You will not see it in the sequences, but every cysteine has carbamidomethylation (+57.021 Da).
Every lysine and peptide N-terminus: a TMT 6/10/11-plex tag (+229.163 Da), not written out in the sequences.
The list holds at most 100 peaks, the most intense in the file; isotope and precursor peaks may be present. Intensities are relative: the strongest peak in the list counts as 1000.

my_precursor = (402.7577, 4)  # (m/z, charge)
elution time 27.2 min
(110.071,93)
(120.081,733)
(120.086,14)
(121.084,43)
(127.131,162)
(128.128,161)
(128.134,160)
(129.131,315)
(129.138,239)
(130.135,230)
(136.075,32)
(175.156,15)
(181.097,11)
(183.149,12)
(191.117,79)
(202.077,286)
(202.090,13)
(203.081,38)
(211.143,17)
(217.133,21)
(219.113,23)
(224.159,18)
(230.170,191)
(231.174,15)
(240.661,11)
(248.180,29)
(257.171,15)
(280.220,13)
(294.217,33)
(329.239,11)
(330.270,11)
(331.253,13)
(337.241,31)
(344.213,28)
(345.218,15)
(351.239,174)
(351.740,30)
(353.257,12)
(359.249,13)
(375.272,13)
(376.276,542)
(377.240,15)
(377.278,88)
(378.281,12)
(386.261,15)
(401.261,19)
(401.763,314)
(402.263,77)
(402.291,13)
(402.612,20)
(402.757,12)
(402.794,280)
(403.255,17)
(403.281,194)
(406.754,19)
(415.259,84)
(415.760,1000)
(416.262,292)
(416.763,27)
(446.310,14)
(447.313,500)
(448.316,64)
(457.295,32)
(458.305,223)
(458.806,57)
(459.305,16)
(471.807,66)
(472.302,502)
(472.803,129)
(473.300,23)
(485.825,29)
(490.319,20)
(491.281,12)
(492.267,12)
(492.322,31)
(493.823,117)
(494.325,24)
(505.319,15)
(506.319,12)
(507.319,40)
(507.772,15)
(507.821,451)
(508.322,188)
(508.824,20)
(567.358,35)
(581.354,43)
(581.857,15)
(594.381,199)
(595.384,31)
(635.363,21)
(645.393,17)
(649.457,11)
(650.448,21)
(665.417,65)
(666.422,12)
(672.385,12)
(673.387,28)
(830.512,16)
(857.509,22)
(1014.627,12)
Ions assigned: imm(F) = 120.08; imm(F) 13C = 121.08; tag reporter = 127.13; tag reporter = 128.13; tag reporter = 128.13; tag reporter = 129.13; tag reporter = 129.14; tag reporter = 130.14; int(AF-28) = 191.12; int(AF) = 219.11; y2^2+ = 224.16; cleaved tag = 230.17; cleaved tag 13C = 231.17; b1^2+ = 294.22; b2^2+ = 351.24; b2^2+ 13C = 351.74; y1-17 = 359.25; y1 = 376.28; y1 13C = 377.28; y1 13C2 = 378.28; precursor^4+ = 402.76; b3-18^2+ = 406.75; b3^2+ = 415.76; b3^2+ 13C = 416.26; b3^2+ 13C2 = 416.76; y2 = 447.31; y2 13C = 448.32; b4^2+ = 472.30; b4^2+ 13C = 472.80; b5^2+ = 507.82; b5^2+ 13C = 508.32; b5^2+ 13C2 = 508.82; b6^2+ = 581.35; b6^2+ 13C = 581.86; y3 = 594.38; y3 13C = 595.38; y4 = 665.42; y4 13C = 666.42; b3 = 830.51; b5 = 1014.63
Potential peptides:
* KNEIAFAK - very high, 99%
Mods: only the fixed ones | Calculated mass: 1607.0015 Da | Mass error: +0.1 ppm | Intensity explained: 72% | Order taken from the database: none

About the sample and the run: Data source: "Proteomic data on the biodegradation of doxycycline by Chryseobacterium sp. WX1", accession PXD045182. Source species: Chryseobacterium sp. P567. Sample conditions: strain: WX1; material: cells; time: 24 h; medium: doxycycline degradation medium. Proteins were proteolysed with trypsin. The fragmentation method was HCD, and the measurements were made on Orbitrap Exploris 480.